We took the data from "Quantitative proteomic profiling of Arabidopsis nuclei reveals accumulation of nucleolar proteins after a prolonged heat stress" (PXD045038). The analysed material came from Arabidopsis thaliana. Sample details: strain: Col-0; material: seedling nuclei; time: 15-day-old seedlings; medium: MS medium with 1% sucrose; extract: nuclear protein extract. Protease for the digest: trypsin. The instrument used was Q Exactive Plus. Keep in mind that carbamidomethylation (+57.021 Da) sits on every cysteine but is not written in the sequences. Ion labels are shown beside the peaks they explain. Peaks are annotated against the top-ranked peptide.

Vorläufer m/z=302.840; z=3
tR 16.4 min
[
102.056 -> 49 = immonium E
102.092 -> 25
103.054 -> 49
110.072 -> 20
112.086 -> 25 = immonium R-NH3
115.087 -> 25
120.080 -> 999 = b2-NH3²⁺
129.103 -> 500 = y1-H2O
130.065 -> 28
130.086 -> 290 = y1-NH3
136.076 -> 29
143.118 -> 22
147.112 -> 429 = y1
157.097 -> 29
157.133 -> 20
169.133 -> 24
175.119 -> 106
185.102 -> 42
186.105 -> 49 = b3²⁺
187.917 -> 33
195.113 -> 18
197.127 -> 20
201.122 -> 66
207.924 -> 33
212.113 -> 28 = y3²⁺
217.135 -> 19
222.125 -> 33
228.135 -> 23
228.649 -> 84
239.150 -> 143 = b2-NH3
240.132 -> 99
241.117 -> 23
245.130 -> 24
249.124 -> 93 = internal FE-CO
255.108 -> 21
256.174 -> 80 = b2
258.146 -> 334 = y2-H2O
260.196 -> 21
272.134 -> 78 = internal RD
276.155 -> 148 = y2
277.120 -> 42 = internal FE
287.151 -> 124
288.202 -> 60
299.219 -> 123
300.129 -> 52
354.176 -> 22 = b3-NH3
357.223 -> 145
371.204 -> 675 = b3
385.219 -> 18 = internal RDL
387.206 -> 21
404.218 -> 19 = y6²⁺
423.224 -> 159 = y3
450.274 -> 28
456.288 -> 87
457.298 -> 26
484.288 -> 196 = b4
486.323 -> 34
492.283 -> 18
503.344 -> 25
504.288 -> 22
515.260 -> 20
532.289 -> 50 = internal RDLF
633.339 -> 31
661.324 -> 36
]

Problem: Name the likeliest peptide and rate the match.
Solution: VRDLFEK
Confidence: confident, 99%